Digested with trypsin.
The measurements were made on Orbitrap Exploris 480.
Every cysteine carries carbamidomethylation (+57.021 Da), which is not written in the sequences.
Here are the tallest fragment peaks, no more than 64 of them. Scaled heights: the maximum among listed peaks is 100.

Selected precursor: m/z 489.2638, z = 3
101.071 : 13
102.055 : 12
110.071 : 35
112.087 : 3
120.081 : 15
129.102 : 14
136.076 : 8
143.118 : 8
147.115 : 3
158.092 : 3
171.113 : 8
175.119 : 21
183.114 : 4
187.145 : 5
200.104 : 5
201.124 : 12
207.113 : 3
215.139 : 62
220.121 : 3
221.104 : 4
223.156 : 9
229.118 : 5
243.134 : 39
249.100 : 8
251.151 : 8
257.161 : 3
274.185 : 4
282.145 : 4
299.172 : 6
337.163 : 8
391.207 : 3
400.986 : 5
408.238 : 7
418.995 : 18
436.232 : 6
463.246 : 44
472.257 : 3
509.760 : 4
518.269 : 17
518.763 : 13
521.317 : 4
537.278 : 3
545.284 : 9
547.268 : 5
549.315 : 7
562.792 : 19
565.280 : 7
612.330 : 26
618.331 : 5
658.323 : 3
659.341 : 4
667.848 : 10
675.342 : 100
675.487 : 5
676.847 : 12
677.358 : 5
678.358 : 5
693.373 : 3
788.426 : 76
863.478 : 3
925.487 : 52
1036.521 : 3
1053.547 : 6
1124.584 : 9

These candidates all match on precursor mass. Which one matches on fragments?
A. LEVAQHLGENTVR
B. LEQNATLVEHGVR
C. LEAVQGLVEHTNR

Which one? A, LEVAQHLGENTVR. Series b and y, matched ions: 13 for A, 5 for B and 7 for C.

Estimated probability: 99%
Fragment matches:
y1+ 175.12
y2+ 274.19
y6+ 675.34
y7+ 788.43
y8+ 925.49
y8++ 463.25
y9+ 1053.55
y10+ 1124.58
y10++ 562.79
y11++ 612.33
y12++ 676.85
b2+ 243.13
b6+ 678.36
y1-NH3+ 158.09
y2-NH3+ 257.16
y4-NH3+ 472.26
y6-NH3+ 658.32
y9-NH3+ 1036.52
y9-H2O++ 518.27
y9-NH3++ 518.76
y12-H2O++ 667.85
b10-H2O++ 537.28
a2+ 215.14
internal VA-CO 143.12
internal VA 171.11
internal TV-H2O 183.11
internal AQ 200.10
internal TV 201.12
internal HL-CO 223.16
internal EV 229.12
internal HL 251.15
internal VAQ 299.17
internal AQH 337.16
internal VAQH 436.23
immonium Q 101.07
immonium E 102.06
immonium H 110.07
immonium R-NH3 112.09